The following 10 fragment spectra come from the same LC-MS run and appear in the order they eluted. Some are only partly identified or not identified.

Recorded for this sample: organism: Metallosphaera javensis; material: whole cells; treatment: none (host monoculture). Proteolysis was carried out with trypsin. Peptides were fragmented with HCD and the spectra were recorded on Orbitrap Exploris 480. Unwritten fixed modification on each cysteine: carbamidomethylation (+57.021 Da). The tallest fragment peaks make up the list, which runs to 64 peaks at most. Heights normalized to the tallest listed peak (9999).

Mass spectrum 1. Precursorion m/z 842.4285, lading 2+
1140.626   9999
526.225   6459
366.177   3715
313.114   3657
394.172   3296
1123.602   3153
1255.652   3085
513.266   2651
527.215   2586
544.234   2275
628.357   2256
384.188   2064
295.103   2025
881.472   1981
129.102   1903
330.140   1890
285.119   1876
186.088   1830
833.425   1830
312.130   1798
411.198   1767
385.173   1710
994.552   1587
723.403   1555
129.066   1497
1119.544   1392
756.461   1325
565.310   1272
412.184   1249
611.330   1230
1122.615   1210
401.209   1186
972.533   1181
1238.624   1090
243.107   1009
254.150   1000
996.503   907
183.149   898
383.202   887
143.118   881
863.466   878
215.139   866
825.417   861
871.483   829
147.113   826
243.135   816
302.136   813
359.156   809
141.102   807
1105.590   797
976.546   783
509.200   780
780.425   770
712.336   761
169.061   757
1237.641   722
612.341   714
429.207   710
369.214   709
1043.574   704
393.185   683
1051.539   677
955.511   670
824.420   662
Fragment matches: none made
Peptide: no peptide assigned

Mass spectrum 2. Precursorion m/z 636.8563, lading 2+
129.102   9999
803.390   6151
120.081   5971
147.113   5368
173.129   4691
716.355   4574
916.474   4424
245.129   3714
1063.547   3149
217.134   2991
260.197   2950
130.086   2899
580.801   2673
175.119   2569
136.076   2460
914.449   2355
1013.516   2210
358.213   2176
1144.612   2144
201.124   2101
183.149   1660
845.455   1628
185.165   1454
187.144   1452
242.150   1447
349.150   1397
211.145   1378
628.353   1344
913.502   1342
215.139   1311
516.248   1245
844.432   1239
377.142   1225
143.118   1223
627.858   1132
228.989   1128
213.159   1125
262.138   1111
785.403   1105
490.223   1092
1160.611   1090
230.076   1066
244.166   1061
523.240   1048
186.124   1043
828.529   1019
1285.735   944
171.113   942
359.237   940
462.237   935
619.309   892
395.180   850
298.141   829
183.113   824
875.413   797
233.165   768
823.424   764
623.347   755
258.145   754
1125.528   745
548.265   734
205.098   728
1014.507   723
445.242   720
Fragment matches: none made
Peptide: unknown

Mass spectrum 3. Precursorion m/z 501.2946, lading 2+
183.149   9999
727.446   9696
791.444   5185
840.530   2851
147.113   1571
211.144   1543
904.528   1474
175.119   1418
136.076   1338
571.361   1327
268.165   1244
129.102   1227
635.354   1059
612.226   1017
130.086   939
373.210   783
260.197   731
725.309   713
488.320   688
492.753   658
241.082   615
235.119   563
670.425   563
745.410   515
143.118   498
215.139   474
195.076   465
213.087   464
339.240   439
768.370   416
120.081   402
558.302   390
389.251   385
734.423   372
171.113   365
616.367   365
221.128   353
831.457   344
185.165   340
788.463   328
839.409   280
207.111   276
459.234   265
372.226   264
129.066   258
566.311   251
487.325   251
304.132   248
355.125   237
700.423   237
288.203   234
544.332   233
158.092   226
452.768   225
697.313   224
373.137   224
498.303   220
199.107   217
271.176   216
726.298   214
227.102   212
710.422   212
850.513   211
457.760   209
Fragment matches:
m/z 175.119: y1
m/z 288.203: y2
m/z 389.251: y3
m/z 488.320: y4
m/z 635.354: y5
m/z 734.423: y6
m/z 791.444: y7
m/z 904.528: y8
m/z 452.768: y8++
m/z 211.144: b2
m/z 268.165: b3
m/z 158.092: y1-NH3
m/z 271.176: y2-NH3
m/z 372.226: y3-NH3
m/z 571.361: y5-CH4SO
m/z 670.425: y6-CH4SO
m/z 727.446: y7-CH4SO
m/z 840.530: y8-CH4SO
m/z 183.149: a2
m/z 143.118: internal IG-CO
m/z 171.113: internal IG
m/z 215.139: internal TL
m/z 304.132: internal GVM[+15.9949]
Peptide: PIGVM[+15.9949]VTLR, probability 0.99
Precursor error: +0.7 ppm

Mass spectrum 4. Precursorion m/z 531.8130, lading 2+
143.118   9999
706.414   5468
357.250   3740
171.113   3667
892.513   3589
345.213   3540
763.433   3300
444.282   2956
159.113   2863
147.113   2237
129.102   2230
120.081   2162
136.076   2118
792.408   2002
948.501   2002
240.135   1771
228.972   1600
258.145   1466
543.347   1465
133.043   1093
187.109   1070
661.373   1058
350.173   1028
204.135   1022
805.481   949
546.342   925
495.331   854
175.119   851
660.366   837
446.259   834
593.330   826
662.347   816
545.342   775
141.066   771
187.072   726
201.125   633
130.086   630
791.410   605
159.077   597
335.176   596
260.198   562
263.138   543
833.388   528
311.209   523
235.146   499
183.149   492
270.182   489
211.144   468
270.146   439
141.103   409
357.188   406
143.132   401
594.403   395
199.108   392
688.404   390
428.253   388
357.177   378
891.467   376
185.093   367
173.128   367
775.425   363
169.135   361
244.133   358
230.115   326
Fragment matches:
m/z 147.113: y1
m/z 260.198: y2
m/z 357.250: y3
m/z 444.282: y4
m/z 543.347: y5
m/z 706.414: y6
m/z 805.481: y7
m/z 892.513: y8
m/z 171.113: b2
m/z 258.145: b3
m/z 129.102: y1-H2O
m/z 130.086: y1-NH3
m/z 688.404: y6-H2O
m/z 240.135: b3-H2O
m/z 143.118: a2
m/z 159.113: internal SV-CO
m/z 173.128: internal IS-CO
m/z 183.149: internal PL-CO
m/z 185.093: internal SP
m/z 187.109: internal SV
m/z 201.125: internal IS
m/z 211.144: internal PL
m/z 235.146: internal VY-CO
m/z 263.138: internal VY
m/z 350.173: internal SVY
m/z 136.076: imm Y
Peptide: GISVYVSPLK, probability 0.99
Precursor error: -0.6 ppm

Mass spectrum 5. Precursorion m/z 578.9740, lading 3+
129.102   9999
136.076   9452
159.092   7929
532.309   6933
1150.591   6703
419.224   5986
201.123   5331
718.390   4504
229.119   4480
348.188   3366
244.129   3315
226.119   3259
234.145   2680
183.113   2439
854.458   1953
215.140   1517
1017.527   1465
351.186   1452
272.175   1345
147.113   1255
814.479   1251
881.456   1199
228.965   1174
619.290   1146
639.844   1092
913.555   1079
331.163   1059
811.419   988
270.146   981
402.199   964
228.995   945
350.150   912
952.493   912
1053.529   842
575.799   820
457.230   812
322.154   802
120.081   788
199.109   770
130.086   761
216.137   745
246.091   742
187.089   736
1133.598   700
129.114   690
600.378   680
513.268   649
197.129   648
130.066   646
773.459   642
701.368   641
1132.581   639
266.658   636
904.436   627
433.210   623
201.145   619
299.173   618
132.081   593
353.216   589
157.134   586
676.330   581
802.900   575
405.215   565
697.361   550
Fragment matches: none made
Peptide: not identified

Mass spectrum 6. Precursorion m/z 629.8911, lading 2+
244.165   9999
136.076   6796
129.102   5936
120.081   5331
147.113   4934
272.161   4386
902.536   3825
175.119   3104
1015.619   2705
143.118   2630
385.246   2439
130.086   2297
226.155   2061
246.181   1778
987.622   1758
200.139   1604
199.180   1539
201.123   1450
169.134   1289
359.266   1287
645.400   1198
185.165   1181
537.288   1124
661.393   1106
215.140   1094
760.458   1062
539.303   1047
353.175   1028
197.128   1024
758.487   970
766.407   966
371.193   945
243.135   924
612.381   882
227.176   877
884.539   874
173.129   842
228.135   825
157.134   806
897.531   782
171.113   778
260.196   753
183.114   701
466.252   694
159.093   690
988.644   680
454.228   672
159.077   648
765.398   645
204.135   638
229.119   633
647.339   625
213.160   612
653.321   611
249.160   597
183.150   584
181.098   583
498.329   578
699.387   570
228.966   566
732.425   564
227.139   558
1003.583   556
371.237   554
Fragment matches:
m/z 147.113: y1
m/z 244.165: y2
m/z 1003.583: y9
m/z 498.329: b4
m/z 645.400: b5
m/z 758.487: b6
m/z 902.536: b8
m/z 1015.619: b9
m/z 129.102: y1-H2O
m/z 130.086: y1-NH3
m/z 226.155: y2-H2O
m/z 227.139: y2-NH3
m/z 987.622: a9
m/z 120.081: imm F
Peptide: K[+14.0157]ILEFLSGIPK, probability 0.90
Precursor error: -1.6 ppm

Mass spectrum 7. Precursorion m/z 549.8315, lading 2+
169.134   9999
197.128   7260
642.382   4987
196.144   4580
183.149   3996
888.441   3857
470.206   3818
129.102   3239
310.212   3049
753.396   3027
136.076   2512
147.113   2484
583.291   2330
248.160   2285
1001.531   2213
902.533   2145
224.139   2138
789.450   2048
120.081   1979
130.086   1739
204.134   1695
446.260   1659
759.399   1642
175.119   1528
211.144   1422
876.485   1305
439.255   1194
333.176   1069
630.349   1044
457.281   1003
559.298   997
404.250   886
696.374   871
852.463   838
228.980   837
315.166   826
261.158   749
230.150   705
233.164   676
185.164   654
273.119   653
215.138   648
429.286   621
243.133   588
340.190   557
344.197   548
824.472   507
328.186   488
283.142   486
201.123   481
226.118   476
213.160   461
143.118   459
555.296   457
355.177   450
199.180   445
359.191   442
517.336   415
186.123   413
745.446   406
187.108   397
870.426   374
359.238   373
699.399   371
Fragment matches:
m/z 147.113: y1
m/z 204.134: y2
m/z 333.176: y3
m/z 446.260: y4
m/z 642.382: y6
m/z 789.450: y7
m/z 902.533: y8
m/z 197.128: b2
m/z 310.212: b3
m/z 457.281: b4
m/z 129.102: y1-H2O
m/z 130.086: y1-NH3
m/z 186.123: y2-H2O
m/z 187.108: y2-NH3
m/z 315.166: y3-H2O
m/z 169.134: a2
m/z 429.286: a4
m/z 185.164: internal VL-CO
m/z 213.160: internal VL
m/z 215.138: internal LE-CO
m/z 233.164: internal LF-CO
m/z 243.133: internal LE
m/z 261.158: internal LF
m/z 344.197: internal FPV
m/z 439.255: internal PVLE
m/z 120.081: imm F
Peptide: PVLFPVLEGK, probability 0.99
Precursor error: -0.0 ppm

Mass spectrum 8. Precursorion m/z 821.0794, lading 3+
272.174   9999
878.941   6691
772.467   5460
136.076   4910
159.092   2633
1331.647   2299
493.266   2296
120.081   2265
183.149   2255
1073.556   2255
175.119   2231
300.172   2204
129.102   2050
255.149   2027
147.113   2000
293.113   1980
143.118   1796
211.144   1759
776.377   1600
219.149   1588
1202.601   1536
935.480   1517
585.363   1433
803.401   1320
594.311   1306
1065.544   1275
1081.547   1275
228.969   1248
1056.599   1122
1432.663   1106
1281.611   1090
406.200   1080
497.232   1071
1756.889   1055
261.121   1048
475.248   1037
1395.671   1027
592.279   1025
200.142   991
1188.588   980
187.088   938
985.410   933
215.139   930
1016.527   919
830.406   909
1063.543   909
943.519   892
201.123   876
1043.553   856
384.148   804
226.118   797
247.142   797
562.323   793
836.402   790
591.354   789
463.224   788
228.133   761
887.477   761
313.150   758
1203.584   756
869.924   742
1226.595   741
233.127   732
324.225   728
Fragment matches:
m/z 175.119: y1
m/z 562.323: y5
m/z 772.467: y7
m/z 887.477: y8
m/z 1016.527: y9
m/z 1073.556: y10
m/z 1202.601: y11
m/z 830.406: y16++
m/z 1756.889: y17
m/z 878.941: y17++
m/z 935.480: y18++
m/z 1081.547: y20++
m/z 300.172: b2
m/z 592.279: b4
m/z 869.924: y17-H2O++
m/z 272.174: a2
m/z 183.149: internal LP-CO
m/z 201.123: internal LS
m/z 211.144: internal LP
m/z 226.118: internal PAG
m/z 293.113: internal YE
m/z 313.150: internal PAGS
m/z 406.200: internal IYE
m/z 136.076: imm Y
m/z 159.092: imm W
Peptide: WIYELPAGSVE[+14.0157]EGEDPLSTAKR, probability 0.30 or another sequence or form, probability 0.70

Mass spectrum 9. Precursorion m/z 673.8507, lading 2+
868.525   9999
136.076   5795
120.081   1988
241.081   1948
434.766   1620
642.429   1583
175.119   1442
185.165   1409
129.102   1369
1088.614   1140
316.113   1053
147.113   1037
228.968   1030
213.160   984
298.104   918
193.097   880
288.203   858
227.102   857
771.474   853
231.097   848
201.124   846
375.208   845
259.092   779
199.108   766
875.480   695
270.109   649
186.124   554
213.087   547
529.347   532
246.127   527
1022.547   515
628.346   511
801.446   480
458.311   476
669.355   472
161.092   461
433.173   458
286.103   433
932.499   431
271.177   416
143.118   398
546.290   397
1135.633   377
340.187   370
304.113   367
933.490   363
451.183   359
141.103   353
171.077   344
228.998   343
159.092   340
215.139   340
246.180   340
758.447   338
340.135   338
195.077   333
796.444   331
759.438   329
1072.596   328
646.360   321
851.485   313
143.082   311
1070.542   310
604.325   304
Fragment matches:
m/z 175.119: y1
m/z 288.203: y2
m/z 458.311: y4
m/z 529.347: y5
m/z 642.429: y6
m/z 771.474: y7
m/z 868.525: y8
m/z 434.766: y8++
m/z 1088.614: y10
m/z 259.092: b2
m/z 316.113: b3
m/z 271.177: y2-NH3
m/z 241.081: b2-H2O
m/z 298.104: b3-H2O
m/z 231.097: a2
m/z 199.108: internal PE-CO
m/z 227.102: internal PE
m/z 340.187: internal PEI
m/z 136.076: imm Y
Peptide: EEGYPEIAGLLR, probability 0.99
Precursor error: -0.7 ppm

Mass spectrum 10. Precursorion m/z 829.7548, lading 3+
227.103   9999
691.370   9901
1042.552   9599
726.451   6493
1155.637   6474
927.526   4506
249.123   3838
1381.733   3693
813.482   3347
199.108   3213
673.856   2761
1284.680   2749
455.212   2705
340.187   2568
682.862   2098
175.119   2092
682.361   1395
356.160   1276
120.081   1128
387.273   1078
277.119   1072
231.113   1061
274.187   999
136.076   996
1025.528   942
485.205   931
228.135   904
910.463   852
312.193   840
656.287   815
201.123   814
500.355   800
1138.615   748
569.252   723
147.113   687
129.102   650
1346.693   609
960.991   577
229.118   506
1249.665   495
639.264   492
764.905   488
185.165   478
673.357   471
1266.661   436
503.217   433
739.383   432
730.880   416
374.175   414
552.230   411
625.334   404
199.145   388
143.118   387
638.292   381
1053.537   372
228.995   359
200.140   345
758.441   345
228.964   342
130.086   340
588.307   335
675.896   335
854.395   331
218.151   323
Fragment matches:
m/z 147.113: y1
m/z 218.151: y2
m/z 682.361: y6
m/z 739.383: y7
m/z 910.463: y17++
m/z 960.991: y18++
m/z 229.118: b2
m/z 1025.528: b10
m/z 1138.615: b11
m/z 1053.537: b20++
m/z 129.102: y1-H2O
m/z 130.086: y1-NH3
m/z 200.140: y2-H2O
m/z 201.123: a2
m/z 136.076: imm Y
Peptide: DLLSHTASTVLYM[+15.9949]GKNGMGLYAK as its M+1 isotope, probability 0.90